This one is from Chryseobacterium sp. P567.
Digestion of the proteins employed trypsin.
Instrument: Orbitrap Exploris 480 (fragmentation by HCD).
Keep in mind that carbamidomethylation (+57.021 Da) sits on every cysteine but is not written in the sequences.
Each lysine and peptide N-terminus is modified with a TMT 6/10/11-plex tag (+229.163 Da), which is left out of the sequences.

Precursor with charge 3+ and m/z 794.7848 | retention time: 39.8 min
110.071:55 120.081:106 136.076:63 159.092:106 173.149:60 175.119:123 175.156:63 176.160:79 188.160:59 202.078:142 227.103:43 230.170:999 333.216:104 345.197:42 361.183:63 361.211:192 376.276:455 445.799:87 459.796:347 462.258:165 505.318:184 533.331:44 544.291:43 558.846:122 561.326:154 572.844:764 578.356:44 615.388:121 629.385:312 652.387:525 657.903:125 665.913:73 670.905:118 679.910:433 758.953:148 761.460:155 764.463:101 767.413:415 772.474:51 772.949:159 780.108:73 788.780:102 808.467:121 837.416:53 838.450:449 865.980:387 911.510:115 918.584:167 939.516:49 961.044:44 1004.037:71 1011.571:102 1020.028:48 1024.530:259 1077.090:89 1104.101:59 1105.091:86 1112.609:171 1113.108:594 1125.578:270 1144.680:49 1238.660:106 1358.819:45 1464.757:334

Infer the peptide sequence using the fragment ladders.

In neutral form, the 3+ precursor at m/z 794.7848 has a mass of 2381.333 Da.

We read the y series from the C-terminus, starting from water plus a proton (19.018):
y1 376.276: +357.258 = K(+229.16)
y2 505.318: +129.042 = E
y3 652.387: +147.069 = F
y4 767.413: +115.026 = D
y5 838.450: +71.037 = A
y6 1024.530: +186.080 = W
y7 1125.578: +101.048 = T
y8 1238.660: +113.082 = L/I
Last y -> MH+ (whole peptide): 1143.68 = an unresolved gap

From the N-terminus, the b series, with one proton (1.007) as its origin:
b1 361.211: +360.204 = M with the terminal +229.16
b 1144.680: +783.469 = an unresolved gap
b 1358.819: +214.139 = a gap (could be L/I + T, in either order)

Putting the steps together: M<783.469>LTWADFEK. This is not a full sequence. L stands for leucine or isoleucine, which have the same mass.

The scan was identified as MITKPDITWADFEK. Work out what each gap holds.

The gap of 783.469 is ITK[TMT6plex]PD, calculated 783.469.
The peptide's calculated mass is 2381.327 Da.

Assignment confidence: 95%
Peak identities: intact tag (230.17), b6²⁺ (572.84), y3 (652.39), y1 (376.28), y5 (838.45), b8²⁺ (679.91), y4 (767.41), b11²⁺ (865.98), b7²⁺ (629.39), y7 (1125.58), y6 (1024.53), b1 (361.21), y2 (505.32), b9²⁺ (772.95), b10²⁺ (808.47), b8-H2O²⁺ (670.91), imm. W (159.09), imm. F (120.08), y8 (1238.66), a1 (333.22), precursor-H2O³⁺ (788.78), y13²⁺ (1011.57), b13²⁺ (1004.04), b6 (1144.68), b12²⁺ (939.52), b8 (1358.82)